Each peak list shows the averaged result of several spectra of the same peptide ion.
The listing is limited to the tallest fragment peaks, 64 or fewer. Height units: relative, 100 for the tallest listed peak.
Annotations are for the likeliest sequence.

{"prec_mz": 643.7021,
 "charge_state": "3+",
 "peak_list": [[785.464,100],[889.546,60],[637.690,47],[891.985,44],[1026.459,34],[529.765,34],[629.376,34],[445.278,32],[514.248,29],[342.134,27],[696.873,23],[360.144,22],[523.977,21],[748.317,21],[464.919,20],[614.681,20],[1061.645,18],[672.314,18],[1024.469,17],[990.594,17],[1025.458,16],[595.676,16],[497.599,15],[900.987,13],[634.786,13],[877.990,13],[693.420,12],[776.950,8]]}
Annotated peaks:
m/z 342.134: b5-H2O
m/z 360.144: b5
m/z 445.278: y8²⁺
m/z 595.676: y18³⁺
m/z 614.681: y19³⁺
m/z 629.376: y12²⁺
m/z 637.690: p-H2O³⁺
m/z 672.314: b8
m/z 693.420: y6
m/z 696.873: b15²⁺
m/z 776.950: y15-NH3²⁺
m/z 785.464: y15²⁺
m/z 889.546: y8
m/z 891.985: b19²⁺
m/z 990.594: y9
m/z 1061.645: y10
Call: SGGGTPSKPVATPVRPPPVK (prob. 90%)
Modifications: none
Stretches of unproven order: G3-T5, P6-K8, P9-V10, P13-V14, P16-V19

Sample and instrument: Sample from Zea mays. Acquired with CID fragmentation.